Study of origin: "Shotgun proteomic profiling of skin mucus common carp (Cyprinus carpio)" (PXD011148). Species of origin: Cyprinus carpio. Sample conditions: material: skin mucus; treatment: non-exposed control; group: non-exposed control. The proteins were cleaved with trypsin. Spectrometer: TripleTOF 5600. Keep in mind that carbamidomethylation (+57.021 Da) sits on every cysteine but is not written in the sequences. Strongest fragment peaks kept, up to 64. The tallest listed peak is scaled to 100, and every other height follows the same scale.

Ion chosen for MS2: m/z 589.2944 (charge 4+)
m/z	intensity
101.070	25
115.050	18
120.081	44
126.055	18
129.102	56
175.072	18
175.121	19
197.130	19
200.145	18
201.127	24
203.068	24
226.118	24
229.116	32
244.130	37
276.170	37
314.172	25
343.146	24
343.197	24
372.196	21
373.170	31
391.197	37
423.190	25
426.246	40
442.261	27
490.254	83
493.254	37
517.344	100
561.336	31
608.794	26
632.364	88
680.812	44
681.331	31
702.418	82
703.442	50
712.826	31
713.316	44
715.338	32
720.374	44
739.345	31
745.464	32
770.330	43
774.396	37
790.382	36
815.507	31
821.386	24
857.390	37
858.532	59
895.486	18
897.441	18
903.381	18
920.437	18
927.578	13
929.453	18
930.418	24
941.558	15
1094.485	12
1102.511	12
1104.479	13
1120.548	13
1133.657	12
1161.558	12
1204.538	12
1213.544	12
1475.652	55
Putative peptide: KDVVFLLDGSDGNRNSFPAM[+15.9949]R (probable)
Modifications: oxidation on M20
Molecular formula: C101H160N30O33S
Theoretical neutral mass: 2353.1485 Da
Cleavages seen: 7 of 20
Stretches of unproven order: K1-D2, F5-L6, G9-M20
Fragment annotation: F immonium = 120.081; y1 = 175.121; b2-18 = 226.118; b2 = 244.130; b3 = 343.197; y4-64 = 426.246; b4 = 442.261; b6 = 702.418; y13^2 = 712.826; y14^2 = 770.330; y7-64 = 774.396; b7 = 815.507